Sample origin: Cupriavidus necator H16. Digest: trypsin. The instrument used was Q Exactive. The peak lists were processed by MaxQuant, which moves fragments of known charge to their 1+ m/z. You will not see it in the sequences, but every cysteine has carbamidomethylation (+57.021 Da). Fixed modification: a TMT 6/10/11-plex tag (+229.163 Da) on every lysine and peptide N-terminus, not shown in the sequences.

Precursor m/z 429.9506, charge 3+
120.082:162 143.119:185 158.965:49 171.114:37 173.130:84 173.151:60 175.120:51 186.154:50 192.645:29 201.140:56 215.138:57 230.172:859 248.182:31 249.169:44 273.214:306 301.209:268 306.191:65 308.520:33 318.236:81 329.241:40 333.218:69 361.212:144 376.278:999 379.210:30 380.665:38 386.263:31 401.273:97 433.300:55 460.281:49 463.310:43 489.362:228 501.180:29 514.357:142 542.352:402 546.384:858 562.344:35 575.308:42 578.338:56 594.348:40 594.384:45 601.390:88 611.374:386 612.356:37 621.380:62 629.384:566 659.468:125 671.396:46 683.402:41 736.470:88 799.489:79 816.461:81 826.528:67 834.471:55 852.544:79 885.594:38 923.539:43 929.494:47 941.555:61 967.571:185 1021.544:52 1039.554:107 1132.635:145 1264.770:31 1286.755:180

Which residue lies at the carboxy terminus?
Lysine, K.

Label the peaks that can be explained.
376.278 [y1 +K]; 489.362 [y2 +L]; 546.384 [y3 +G]; 659.468 [y4 +I]; 301.209 [b1 +A]; 542.352 [b3 +QL]; 629.384 [b4 +S]; 799.489 [b6 +IG]; 611.374 [b4-H2O]; 612.356 [b4-NH3]; 273.214 [a1]; 401.273 [a2]; 514.357 [a3]; 601.390 [a4]; 143.119 [internal-IG-CO]; 171.114 [internal-IG]; 230.172 [intact tag]

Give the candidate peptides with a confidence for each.
* AQLSIGLK: high, 99%

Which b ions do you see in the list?
b1, b3, b4 and b6.

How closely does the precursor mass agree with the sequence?
Compared with the calculated m/z (429.9515), the error amounts to -2.2 ppm.

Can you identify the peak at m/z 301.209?
The peak at m/z 301.209 is assigned to b1, which represents the first residue (A), charge 1+.